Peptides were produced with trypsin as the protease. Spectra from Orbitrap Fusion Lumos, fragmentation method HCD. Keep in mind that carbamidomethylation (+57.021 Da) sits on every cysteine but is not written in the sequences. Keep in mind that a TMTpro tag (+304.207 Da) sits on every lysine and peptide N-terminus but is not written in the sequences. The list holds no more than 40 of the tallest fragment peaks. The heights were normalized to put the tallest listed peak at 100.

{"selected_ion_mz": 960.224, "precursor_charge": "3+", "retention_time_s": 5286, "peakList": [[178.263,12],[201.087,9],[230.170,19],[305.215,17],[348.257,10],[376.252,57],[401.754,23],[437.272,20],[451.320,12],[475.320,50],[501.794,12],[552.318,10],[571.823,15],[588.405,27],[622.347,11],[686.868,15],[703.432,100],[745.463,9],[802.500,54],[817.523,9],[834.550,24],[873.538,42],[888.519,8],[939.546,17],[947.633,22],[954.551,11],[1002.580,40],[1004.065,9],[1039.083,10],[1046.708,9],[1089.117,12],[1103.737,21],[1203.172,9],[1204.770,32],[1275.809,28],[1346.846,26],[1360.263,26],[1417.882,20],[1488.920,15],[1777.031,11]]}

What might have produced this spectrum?
AVLDVAETGTEAAAATGVIGGIRK 0.99

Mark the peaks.
m/z 451.320: y1
m/z 834.550: y5
m/z 947.633: y6
m/z 1046.708: y7
m/z 1204.770: y9
m/z 1275.809: y10
m/z 1346.846: y11
m/z 1417.882: y12
m/z 1488.920: y13
m/z 888.519: y16^2
m/z 1039.083: y19^2
m/z 376.252: b1
m/z 475.320: b2
m/z 588.405: b3
m/z 703.432: b4
m/z 802.500: b5
m/z 873.538: b6
m/z 1002.580: b7
m/z 817.523: y5-17
m/z 348.257: a1
m/z 954.551: p-17^3
m/z 201.087: internal AE
m/z 305.215: cleaved tag

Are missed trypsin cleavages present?
The number of missed sites is 1: after R23.

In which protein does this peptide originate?
Serine protease inhibitor A3K (Serpina3k, P07759), residues 361 to 384.

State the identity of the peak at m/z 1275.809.
Ion y10 is the peak at m/z 1275.809: the last 10 residues (ATGVIGGIRK), charge 1+.

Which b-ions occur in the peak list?
b1, b2, b3, b4, b5, b6 and b7.